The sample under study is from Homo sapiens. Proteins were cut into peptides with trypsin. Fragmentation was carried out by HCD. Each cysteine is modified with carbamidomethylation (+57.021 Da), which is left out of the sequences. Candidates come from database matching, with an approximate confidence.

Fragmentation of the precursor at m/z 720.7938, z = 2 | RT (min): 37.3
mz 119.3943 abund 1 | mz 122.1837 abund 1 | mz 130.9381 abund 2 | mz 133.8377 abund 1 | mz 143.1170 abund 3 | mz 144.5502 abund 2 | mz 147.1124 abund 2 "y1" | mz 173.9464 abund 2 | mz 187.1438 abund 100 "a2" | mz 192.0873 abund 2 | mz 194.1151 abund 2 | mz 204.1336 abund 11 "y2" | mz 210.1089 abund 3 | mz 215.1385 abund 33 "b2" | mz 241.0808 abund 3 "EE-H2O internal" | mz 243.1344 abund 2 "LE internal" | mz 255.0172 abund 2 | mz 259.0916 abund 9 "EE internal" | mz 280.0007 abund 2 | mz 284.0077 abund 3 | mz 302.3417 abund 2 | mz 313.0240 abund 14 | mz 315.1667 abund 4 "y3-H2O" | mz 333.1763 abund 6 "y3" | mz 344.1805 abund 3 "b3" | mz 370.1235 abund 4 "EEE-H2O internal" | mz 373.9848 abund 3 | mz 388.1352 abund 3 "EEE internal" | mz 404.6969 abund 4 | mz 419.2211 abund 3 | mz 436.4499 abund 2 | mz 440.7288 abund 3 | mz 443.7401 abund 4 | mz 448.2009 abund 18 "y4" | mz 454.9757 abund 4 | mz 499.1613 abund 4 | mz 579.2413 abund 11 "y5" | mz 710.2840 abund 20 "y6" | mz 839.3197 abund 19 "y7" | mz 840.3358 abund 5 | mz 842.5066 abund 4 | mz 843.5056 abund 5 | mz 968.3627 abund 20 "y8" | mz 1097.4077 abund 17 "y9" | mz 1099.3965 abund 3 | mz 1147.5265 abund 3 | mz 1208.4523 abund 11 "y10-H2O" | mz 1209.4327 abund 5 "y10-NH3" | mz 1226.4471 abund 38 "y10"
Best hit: TLEEEEMMDEGK
ID confidence: 99%
Modified residues: none
Monoisotopic mass: 1439.5796 Da
Explained intensity: 79%
Bond coverage: 10 of 11
Protein match: Mesoderm induction early response protein 3 (MIER3, Q7Z3K6)
Location: 38-49
Protein's organism: Homo sapiens
Neutral mass: 1439.573 Da